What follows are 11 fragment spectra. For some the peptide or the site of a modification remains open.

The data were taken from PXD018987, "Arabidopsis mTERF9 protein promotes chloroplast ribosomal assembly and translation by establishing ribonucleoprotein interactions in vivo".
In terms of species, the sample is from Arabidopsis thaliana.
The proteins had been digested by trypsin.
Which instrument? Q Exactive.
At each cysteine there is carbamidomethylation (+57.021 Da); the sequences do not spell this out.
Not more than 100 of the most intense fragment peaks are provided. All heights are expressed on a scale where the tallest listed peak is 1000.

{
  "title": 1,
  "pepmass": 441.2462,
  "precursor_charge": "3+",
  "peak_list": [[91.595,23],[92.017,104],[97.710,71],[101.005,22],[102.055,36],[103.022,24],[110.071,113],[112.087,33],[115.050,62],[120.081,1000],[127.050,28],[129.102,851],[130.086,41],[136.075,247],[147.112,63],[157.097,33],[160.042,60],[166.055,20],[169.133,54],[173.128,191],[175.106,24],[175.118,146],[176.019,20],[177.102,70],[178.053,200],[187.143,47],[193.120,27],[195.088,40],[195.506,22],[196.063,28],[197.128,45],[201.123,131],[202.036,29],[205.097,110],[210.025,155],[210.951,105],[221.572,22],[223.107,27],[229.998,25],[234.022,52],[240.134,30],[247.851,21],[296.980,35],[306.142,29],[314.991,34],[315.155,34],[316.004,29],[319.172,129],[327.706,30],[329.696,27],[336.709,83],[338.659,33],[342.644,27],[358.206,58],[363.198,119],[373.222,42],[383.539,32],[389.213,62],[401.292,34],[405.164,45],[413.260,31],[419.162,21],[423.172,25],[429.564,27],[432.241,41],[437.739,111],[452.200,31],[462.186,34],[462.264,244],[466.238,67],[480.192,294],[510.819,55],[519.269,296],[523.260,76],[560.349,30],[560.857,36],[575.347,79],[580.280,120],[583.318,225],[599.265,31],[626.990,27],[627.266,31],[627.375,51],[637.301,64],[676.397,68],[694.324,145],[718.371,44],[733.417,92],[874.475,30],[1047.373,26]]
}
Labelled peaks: 175.118 y_1 +R; 336.709 y_5²⁺; 874.475 y_7 +SD; 437.739 y_7²⁺; 519.269 y_8²⁺ +Y; 583.318 y_9²⁺ +K; 389.213 y_9³⁺; 157.097 b_2 +GV; 413.260 y_3-NH3; 327.706 y_5-H2O²⁺; 129.102 a_2; 102.055 Imm-E; 112.087 Imm-R-NH3; 136.075 Imm-Y
Interpretation: GVKYSDEIVRR [moderate, 70%] / something unlisted [very low, 30%]
Precursor neutral mass: 1320.717 Da

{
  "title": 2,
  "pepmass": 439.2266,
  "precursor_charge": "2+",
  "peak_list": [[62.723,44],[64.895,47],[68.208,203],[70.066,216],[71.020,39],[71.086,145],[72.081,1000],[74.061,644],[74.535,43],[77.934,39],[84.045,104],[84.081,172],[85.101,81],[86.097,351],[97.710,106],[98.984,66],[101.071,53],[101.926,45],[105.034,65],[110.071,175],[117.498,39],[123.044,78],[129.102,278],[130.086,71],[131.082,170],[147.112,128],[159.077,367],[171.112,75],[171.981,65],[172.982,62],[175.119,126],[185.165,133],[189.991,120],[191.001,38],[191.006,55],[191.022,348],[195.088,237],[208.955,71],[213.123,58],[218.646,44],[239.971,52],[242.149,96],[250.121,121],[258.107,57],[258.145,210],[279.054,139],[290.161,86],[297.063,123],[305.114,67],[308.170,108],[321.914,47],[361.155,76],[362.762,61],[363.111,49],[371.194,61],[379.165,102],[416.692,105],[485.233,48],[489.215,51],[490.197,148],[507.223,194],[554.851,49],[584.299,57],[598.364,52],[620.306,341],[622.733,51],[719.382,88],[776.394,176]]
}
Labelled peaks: nothing assigned
Interpretation: unknown
Precursor neutral mass: 876.439 Da

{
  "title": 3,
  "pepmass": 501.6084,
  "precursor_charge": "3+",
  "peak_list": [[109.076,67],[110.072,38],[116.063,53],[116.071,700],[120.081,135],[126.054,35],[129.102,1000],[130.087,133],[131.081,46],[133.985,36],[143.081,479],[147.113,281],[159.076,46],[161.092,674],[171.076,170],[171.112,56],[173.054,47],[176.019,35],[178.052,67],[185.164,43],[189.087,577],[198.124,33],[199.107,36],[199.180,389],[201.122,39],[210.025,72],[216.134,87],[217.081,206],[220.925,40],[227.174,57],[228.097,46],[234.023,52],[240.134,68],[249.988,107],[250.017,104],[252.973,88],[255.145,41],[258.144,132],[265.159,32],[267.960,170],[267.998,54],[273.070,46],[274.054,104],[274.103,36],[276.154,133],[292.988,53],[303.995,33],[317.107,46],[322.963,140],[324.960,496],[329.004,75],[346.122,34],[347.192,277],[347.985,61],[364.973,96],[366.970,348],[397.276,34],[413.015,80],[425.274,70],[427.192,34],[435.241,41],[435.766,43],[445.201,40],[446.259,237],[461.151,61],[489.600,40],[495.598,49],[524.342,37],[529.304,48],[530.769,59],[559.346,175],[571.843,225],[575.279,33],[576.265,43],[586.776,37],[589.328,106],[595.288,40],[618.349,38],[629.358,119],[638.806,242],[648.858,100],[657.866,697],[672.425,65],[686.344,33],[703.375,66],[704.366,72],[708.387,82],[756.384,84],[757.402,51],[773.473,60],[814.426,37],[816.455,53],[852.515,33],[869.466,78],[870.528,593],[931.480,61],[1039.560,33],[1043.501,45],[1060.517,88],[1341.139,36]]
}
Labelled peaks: nothing assigned
Interpretation: no reliable match
Precursor neutral mass: 1501.803 Da

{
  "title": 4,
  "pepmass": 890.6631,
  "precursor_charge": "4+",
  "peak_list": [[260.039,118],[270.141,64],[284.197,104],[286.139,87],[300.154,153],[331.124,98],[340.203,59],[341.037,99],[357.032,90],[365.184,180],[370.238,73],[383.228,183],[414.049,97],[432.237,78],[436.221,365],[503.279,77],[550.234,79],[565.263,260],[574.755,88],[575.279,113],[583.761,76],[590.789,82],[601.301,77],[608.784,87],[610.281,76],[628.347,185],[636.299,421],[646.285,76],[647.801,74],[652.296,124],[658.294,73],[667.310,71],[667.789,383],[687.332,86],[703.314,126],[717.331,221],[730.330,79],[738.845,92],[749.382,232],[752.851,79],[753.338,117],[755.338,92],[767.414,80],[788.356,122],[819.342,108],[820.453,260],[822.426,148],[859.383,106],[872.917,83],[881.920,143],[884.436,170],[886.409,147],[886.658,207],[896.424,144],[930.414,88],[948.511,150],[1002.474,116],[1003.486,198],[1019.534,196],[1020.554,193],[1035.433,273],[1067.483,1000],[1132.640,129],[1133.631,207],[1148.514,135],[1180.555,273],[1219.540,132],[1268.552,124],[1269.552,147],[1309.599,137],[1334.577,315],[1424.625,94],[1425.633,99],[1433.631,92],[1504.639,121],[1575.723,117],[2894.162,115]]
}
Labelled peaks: 365.184 y_3 +M(+15.99)AK; 436.221 y_4 +A; 565.263 y_5 +E; 636.299 y_6 +A; 749.382 y_7 +I; 575.279 b_5; 819.342 b_7 +ED; 1035.433 b_9 +SE; 1148.514 b_10 +L; 574.755 b_10²⁺; 1219.540 b_11 +A; 610.281 b_11²⁺; 1334.577 b_12 +D; 667.789 b_12²⁺; 1433.631 b_13 +V; 717.331 b_13²⁺; 752.851 b_14²⁺ +A; 1575.723 b_15 +A; 788.356 b_15²⁺; 1002.474 b_20²⁺; 1425.633 y_13-NH3; 872.917 b_17-NH3²⁺; 886.409 p-NH3⁴⁺; 286.139 int ADV; 300.154 int LAD; 886.658 p-NH3⁴⁺ 13C
Interpretation: MSKEVEDSELADVAAVSAGNNYEVGNMIAEAM(+15.99)AK [high, 90%]
Molecular formula: C147H239N39O57S3; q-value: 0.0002; Precursor neutral mass: 3558.623 Da

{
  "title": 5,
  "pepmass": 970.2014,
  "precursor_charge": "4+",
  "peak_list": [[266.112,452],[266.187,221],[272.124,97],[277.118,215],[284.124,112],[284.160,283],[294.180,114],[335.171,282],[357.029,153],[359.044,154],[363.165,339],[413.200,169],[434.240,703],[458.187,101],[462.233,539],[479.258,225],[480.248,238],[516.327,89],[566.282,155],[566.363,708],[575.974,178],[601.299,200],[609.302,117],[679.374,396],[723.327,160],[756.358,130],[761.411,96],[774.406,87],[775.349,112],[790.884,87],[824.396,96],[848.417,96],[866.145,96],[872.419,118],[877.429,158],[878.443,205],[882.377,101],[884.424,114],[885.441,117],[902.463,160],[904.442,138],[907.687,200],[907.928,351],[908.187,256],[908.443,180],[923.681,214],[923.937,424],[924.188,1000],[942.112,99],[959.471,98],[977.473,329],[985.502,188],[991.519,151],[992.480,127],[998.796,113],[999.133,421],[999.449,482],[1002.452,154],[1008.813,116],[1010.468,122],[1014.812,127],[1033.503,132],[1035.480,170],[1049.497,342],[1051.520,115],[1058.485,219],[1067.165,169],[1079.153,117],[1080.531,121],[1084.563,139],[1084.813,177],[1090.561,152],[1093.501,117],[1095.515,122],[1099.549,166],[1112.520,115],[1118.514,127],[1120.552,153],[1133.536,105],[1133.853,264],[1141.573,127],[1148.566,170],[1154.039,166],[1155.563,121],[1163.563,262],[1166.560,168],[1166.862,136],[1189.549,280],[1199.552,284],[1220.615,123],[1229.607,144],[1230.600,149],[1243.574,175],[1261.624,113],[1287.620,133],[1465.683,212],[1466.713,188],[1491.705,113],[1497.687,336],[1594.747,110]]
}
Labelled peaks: 516.327 y_4; 902.463 y_7 +EQE; 1049.497 y_8 +M(+15.99); 1148.566 y_9 +V; 1058.485 y_17²⁺; 1497.687 y_24²⁺; 998.796 y_24³⁺; 1133.536 y_27³⁺ +FEQ; 1166.560 y_28³⁺ +V; 923.681 y_30⁴⁺ +PP; 284.124 b_3 +EGP; 480.248 b_5 +PV; 756.358 b_7 +FE; 884.424 b_8 +Q; 885.441 y_7-NH3; 985.502 y_8-CH4SO; 566.282 y_9-NH3²⁺; 1465.683 y_24-CH4SO²⁺; 266.112 b_3-H2O; 363.165 b_4-H2O; 462.233 b_5-H2O; 609.302 b_6-H2O; 1093.501 b_10-NH3; 294.180 int PPV; 601.299 int PVFEQ; 923.937 y_30⁴⁺ 13C; 924.188 y_30⁴⁺ 13C2
Interpretation: EGPPVFEQPEMTYEKLMEYGNM(+15.99)LVM(+15.99)EQENVKR [low, 45%] / EGPPVFEQPEMTYEKLM(+15.99)EYGNMLVM(+15.99)EQENVKR [very low, 30%] / EGPPVFEQPEM(+15.99)TYEKLMEYGNMLVM(+15.99)EQENVKR [very low, 10%] / something unlisted [very low, 15%]
Same sequence; the site is what is uncertain.
Precursor neutral mass: 3876.776 Da

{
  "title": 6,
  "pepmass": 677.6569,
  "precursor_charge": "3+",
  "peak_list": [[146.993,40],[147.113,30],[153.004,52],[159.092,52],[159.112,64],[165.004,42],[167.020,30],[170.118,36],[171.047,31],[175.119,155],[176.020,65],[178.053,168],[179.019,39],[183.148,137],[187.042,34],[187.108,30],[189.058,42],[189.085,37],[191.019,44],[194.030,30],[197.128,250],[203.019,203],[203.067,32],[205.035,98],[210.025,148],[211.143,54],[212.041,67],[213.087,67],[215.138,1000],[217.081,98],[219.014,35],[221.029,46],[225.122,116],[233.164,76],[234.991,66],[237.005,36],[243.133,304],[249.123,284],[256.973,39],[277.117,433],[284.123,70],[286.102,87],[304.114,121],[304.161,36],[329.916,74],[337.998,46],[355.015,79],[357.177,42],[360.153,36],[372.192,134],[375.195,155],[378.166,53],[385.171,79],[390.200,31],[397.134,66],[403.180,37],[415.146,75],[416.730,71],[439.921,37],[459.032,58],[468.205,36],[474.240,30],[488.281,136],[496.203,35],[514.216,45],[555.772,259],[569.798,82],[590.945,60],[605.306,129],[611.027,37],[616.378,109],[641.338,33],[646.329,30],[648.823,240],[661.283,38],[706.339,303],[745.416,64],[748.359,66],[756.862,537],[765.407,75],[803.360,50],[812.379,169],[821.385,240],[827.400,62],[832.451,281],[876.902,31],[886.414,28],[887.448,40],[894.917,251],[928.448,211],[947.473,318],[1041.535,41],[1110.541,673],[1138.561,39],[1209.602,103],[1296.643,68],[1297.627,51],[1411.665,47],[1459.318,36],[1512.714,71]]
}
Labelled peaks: 175.119 y_1 +R; 304.161 y_2 +E; 375.195 y_3 +A; 488.281 y_4 +L; 616.378 y_5 +K; 745.416 y_6 +E; 832.451 y_7 +S; 416.730 y_7²⁺; 947.473 y_8 +D; 474.240 y_8²⁺; 1110.541 y_9 +Y; 555.772 y_9²⁺; 1209.602 y_10 +V; 605.306 y_10²⁺; 1296.643 y_11 +S; 648.823 y_11²⁺; 1411.665 y_12 +D; 706.339 y_12²⁺; 1512.714 y_13 +T; 756.862 y_13²⁺; 821.385 y_14²⁺ +E; 894.917 y_15²⁺ +F; 243.133 b_2 +EL; 390.200 b_3 +F; 748.359 y_13-NH3²⁺; 812.379 y_14-H2O²⁺; 886.414 y_15-NH3²⁺; 225.122 b_2-H2O; 372.192 b_3-H2O; 215.138 a_2; 159.112 int SV-CO; 187.108 int SV; 189.085 int TD-CO; 203.067 int DS; 217.081 int TD; 249.123 int FE-CO; 277.117 int FE; 286.102 int TDS-H2O; 304.114 int TDS; 360.153 int FET-H2O; 378.166 int FET; 403.180 int TDSV
Interpretation: ELFETDSVYDSEKLAER [very high, 99%]
Molecular formula: C88H135N21O34; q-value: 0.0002; Precursor neutral mass: 2029.949 Da

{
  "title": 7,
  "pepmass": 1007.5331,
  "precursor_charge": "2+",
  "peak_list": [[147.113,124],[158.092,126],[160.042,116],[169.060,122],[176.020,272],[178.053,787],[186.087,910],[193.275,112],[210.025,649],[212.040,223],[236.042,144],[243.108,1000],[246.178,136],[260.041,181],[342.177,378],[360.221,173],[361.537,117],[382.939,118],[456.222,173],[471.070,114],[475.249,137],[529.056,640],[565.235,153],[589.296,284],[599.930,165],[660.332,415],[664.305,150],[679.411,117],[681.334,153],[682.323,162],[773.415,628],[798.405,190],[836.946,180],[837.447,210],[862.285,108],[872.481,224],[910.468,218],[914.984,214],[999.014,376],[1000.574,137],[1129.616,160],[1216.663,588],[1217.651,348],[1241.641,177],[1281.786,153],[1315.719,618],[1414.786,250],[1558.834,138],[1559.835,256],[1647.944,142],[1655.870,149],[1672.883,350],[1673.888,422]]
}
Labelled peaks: 147.113 y_1 +K; 246.178 y_2 +V; 360.221 y_3 +N; 475.249 y_4 +D; 589.296 y_5 +N; 660.332 y_6 +A; 773.415 y_7 +L; 872.481 y_8 +V; 1000.574 y_9 +K; 1129.616 y_10 +E; 1216.663 y_11 +S; 1315.719 y_12 +V; 1414.786 y_13 +V; 1558.834 y_15 +GS; 1672.883 y_16 +N; 836.946 y_16²⁺; 914.984 y_18²⁺ +GV; 186.087 b_2 +NA; 243.108 b_3 +G; 342.177 b_4 +V; 456.222 b_5 +N; 798.405 b_9; 1241.641 b_13; 1655.870 y_16-NH3; 169.060 b_2-NH3; 681.334 b_8-H2O; 682.323 b_8-NH3; 158.092 a_2; 999.014 p-NH3²⁺; 837.447 y_16²⁺ 13C; 1559.835 y_15 13C; 1673.888 y_16 13C
Interpretation: NAGVNGSVVSEKVLANDNVK [very high, 99%]
Molecular formula: C84H144N26O31; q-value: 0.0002; Precursor neutral mass: 2013.052 Da

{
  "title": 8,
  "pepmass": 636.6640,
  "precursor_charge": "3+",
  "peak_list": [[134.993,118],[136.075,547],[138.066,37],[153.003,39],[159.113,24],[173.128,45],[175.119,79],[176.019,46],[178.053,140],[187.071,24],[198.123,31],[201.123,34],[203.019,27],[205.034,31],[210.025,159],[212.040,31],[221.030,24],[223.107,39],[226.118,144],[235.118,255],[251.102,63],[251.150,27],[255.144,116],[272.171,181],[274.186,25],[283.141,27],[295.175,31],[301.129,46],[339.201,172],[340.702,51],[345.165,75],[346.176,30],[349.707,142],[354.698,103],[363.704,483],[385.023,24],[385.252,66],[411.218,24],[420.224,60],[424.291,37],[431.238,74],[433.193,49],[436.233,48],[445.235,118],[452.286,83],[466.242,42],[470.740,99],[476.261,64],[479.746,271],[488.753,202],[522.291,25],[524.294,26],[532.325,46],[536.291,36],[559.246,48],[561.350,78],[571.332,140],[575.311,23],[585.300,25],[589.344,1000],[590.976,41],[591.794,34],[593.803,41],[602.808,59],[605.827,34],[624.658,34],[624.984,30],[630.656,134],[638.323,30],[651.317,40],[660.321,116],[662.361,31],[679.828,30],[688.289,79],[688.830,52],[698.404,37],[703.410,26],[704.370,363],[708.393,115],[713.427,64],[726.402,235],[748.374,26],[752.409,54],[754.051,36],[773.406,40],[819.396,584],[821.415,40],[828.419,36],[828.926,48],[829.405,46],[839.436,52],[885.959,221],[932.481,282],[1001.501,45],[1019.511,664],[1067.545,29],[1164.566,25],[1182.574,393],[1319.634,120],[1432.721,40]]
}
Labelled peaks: 175.119 y_1 +R; 272.171 y_2 +P; 385.252 y_3 +L; 532.325 y_4 +F; 704.370 y_6 +DG; 819.396 y_7 +D; 932.481 y_8 +I; 1019.511 y_9 +S; 1182.574 y_10 +Y; 591.794 y_10²⁺; 1432.721 y_12 +LH; 773.406 y_13²⁺ +L; 885.959 y_15²⁺ +PQ; 590.976 y_15³⁺; 235.118 b_2 +HP; 476.261 b_4 +QL; 589.344 b_5 +L; 295.175 b_5²⁺; 726.402 b_6 +H; 363.704 b_6²⁺; 445.235 b_7²⁺ +Y; 488.753 b_8²⁺ +S; 602.808 b_10²⁺ +ID; 1319.634 b_11 +D; 660.321 b_11²⁺; 688.830 b_12²⁺ +G; 255.144 y_2-NH3; 1001.501 y_9-H2O; 1164.566 y_10-H2O; 828.419 y_14-H2O²⁺; 828.926 y_14-NH3²⁺; 345.165 b_3-H2O; 571.332 b_5-H2O; 708.393 b_6-H2O; 354.698 b_6-H2O²⁺; 436.233 b_7-H2O²⁺; 479.746 b_8-H2O²⁺; 536.291 b_9-H2O²⁺; 593.803 b_10-H2O²⁺; 651.317 b_11-H2O²⁺; 679.828 b_12-H2O²⁺; 561.350 a_5; 698.404 a_6; 630.656 p-H2O³⁺; 173.128 int SI-CO; 198.123 int PQ-CO; 201.123 int SI; 223.107 int YS-CO; 226.118 int PQ; 251.102 int YS; 251.150 int LH; 301.129 int HY; 339.201 int PQL; 452.286 int PQLL; 752.409 int PQLLHY; 136.075 Imm-Y
Interpretation: HPQLLHYSIDDGFLPR [very high, 99%]
Molecular formula: C88H130N24O24; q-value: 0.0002; Precursor neutral mass: 1906.970 Da

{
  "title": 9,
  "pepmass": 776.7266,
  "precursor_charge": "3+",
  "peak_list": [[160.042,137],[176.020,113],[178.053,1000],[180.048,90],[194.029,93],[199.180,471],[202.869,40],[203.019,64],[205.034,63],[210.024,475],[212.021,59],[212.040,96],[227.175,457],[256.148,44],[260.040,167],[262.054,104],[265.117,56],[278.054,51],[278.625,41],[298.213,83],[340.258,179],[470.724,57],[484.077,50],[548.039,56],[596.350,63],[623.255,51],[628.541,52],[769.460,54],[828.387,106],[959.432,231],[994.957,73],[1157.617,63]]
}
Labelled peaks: 959.432 y_15²⁺; 994.957 y_16²⁺ +A; 227.175 b_2 +LI; 340.258 b_3 +L; 199.180 a_2; 298.213 int ILA
Interpretation: LILAPWCDEEEVERDVKAR [low, 60%] / something unlisted [low, 40%]
Precursor neutral mass: 2327.158 Da

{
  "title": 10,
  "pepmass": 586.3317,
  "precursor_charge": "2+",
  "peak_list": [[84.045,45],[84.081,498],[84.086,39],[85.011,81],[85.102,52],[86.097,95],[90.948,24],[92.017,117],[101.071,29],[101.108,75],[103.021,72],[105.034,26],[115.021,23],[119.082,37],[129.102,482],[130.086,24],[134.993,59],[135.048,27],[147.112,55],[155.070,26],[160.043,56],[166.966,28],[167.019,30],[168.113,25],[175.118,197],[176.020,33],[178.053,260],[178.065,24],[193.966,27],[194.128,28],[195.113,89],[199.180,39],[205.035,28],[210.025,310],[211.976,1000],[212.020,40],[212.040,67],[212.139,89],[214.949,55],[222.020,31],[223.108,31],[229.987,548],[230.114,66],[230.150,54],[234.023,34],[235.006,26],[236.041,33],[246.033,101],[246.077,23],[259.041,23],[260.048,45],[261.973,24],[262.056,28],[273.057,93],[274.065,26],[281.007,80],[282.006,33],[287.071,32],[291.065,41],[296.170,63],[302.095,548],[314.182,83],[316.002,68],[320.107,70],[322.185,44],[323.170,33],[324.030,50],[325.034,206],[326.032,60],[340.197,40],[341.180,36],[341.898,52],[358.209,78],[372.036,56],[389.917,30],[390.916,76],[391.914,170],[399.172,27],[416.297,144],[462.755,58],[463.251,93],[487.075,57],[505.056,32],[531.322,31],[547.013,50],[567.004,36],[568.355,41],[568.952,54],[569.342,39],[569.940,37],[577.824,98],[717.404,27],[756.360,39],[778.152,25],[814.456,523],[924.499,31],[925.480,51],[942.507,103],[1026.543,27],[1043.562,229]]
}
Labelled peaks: 175.118 y_1 +R; 416.297 y_3 +IK; 531.322 y_4 +D; 717.404 y_5 +W; 814.456 y_6 +P; 942.507 y_7 +Q; 1043.562 y_8 +T; 230.150 b_2 +KT; 358.209 b_3 +Q; 756.360 b_6 +PWD; 924.499 y_7-H2O; 925.480 y_7-NH3; 462.755 y_7-H2O²⁺; 463.251 y_7-NH3²⁺; 1026.543 y_8-NH3; 212.139 b_2-H2O; 340.197 b_3-H2O; 341.180 b_3-NH3; 101.108 a_1; 577.824 p-NH3²⁺; 84.045 Imm-Q-NH3; 84.081 Imm-K-NH3; 86.097 Imm-L/I; 101.071 Imm-Q
Interpretation: KTQPWDIKR [very high, 99%]
Molecular formula: C53H86N16O14; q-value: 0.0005; Precursor neutral mass: 1170.649 Da

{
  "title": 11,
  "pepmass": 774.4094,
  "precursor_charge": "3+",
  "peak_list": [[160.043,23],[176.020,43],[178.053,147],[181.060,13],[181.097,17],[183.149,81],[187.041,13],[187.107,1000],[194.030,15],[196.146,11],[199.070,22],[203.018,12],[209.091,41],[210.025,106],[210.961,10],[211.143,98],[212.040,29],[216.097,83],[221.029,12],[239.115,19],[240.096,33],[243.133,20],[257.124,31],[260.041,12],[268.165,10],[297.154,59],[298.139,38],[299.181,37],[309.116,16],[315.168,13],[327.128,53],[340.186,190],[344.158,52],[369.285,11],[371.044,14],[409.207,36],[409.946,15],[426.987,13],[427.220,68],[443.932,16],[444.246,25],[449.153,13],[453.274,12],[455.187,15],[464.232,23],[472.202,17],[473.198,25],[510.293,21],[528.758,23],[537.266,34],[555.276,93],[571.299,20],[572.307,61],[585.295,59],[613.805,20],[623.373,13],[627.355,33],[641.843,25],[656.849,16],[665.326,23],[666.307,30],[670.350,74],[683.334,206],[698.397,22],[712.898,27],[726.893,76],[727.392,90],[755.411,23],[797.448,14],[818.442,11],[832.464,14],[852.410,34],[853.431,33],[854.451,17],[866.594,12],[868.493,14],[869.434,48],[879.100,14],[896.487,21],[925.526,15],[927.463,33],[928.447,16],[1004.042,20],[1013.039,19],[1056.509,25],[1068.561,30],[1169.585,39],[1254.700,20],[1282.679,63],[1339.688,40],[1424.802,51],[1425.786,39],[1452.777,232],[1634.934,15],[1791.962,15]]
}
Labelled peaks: 187.107 y_2 +PA; 315.168 y_3 +Q; 869.434 y_8; 299.181 b_3 +AAR; 627.355 b_6 +KAE; 698.397 b_7 +A; 755.411 b_8 +G; 927.463 b_10 +GD; 464.232 b_10²⁺; 1056.509 b_11 +E; 528.758 b_11²⁺; 1169.585 b_12 +L; 585.295 b_12²⁺; 1282.679 b_13 +L; 641.843 b_13²⁺; 1339.688 b_14 +G; 670.350 b_14²⁺; 1452.777 b_15 +L; 726.893 b_15²⁺; 1791.962 b_18 +PLE; 896.487 b_18²⁺; 1004.042 b_20²⁺ +SQ; 297.154 y_3-H2O; 298.139 y_3-NH3; 852.410 y_8-NH3; 183.149 int LP-CO; 211.143 int LP; 216.097 int SQ; 243.133 int EL; 257.124 int QQ; 268.165 int GLP; 340.186 int PLE; 344.158 int SQQ; 427.220 int PLES; 473.198 int ESQQ; 555.276 int PLESQ; 683.334 int PLESQQ; 727.392 b_15²⁺ 13C
Interpretation: AARKAEAGGDELLGLPLESQQPA [very high, 99%]
Molecular formula: C99H165N29O35; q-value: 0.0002; Precursor neutral mass: 2320.206 Da